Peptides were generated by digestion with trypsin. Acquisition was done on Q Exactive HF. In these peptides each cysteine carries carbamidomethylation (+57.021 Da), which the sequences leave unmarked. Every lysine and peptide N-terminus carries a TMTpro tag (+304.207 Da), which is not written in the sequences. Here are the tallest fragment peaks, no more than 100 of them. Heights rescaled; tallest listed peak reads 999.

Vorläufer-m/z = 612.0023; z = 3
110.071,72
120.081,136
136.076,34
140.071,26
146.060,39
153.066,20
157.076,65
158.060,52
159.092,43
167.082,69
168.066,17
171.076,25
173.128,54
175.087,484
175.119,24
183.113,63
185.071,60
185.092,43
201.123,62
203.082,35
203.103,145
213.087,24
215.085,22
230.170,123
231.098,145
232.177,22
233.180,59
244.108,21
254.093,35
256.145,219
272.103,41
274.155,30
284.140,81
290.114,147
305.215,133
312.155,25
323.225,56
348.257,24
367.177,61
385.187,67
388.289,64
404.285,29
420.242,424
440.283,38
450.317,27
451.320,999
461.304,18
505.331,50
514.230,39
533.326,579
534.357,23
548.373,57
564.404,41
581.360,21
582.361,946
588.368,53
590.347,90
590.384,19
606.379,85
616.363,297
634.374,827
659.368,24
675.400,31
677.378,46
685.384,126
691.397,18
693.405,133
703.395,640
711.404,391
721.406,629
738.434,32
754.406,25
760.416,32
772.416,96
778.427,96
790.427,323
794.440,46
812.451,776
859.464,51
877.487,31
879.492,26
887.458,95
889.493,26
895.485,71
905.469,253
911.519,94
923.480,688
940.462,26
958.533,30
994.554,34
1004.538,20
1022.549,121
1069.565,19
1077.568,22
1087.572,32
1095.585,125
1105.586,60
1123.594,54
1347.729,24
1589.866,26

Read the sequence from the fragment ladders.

The precursor appears at m/z 612.0023 with charge 3+; its neutral mass is 1832.985 Da.

The y series goes from the C-terminus, and its starting value is water plus a proton (19.018):
y1 451.320: +432.302 = K(+304.21)
y2 582.361: +131.041 = M
y3 711.404: +129.043 = E
y4 812.451: +101.047 = T
y5 911.519: +99.068 = V
Subtract the last y ion from the whole peptide (MH+): 922.47 = unidentified residues

b ions read from the N-terminal end; the starting point is a proton (1.007):
b1 420.242: +419.235 = D with the terminal +304.21
b2 533.326: +113.084 = L/I
b3 634.374: +101.048 = T
b4 721.406: +87.032 = S
b? 923.480: +202.074 = a mass that would fit A + M, or D + S
b? 1022.549: +99.069 = V
b? 1123.594: +101.045 = T
Gap between the last b ion and the whole peptide (MH+, less water): 692.39 = unidentified residues

These steps get as far as DLTS[202.074]VTEMK, leaving the gaps open. Mass does not tell L from I, so L stands for either.

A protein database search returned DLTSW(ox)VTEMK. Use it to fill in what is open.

202.074 = W(ox) (calculated 202.074)
The whole peptide comes to 1832.984 Da, against 1832.985 measured.

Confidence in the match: 0.90
Peak assignments:
159.092 → imm W
173.128 → VT-CO internal
183.113 → VT-H2O internal
201.123 → VT internal
203.103 → TE-CO internal
213.087 → TE-H2O internal
231.098 → TE internal
272.103 → SW(ox)-H2O internal
290.114 → SW(ox) internal
305.215 → tag ion
420.242 → b1
451.320 → y1
505.331 → a2
533.326 → b2
582.361 → y2
606.379 → a3
616.363 → b3-H2O
634.374 → b3
703.395 → b4-H2O
711.404 → y3
721.406 → b4
794.440 → y4-H2O
812.451 → y4
895.485 → a5
905.469 → b5-H2O
911.519 → y5
923.480 → b5
994.554 → a6
1004.538 → b6-H2O
1022.549 → b6
1095.585 → y6-H2O
1105.586 → b7-H2O
1123.594 → b7